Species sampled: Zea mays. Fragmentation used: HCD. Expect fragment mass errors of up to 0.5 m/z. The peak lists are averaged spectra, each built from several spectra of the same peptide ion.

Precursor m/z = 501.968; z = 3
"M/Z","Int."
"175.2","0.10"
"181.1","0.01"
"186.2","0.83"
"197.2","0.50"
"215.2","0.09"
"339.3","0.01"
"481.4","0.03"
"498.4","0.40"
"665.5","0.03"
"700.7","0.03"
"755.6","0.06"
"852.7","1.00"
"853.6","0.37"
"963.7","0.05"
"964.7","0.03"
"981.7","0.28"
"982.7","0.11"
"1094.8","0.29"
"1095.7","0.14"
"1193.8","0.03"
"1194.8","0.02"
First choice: NVPVIEPEKPIIR
Probability correct: 99%
Close rivals: nothing close
Modifications: none; Share of listed intensity explained: 96%
Peaks accounted for: y7 852.7; a2 186.2; b2-NH3 197.2; y4 498.4; y7 iso1 853.6; y9 1094.8; y8 981.7; y9 iso1 1095.7; y8 iso1 982.7; y1 175.2; y6 755.6; y8-H2O 963.7; y4-NH3 481.4; y10 1193.8; b12++ 665.5; y10 iso1 1194.8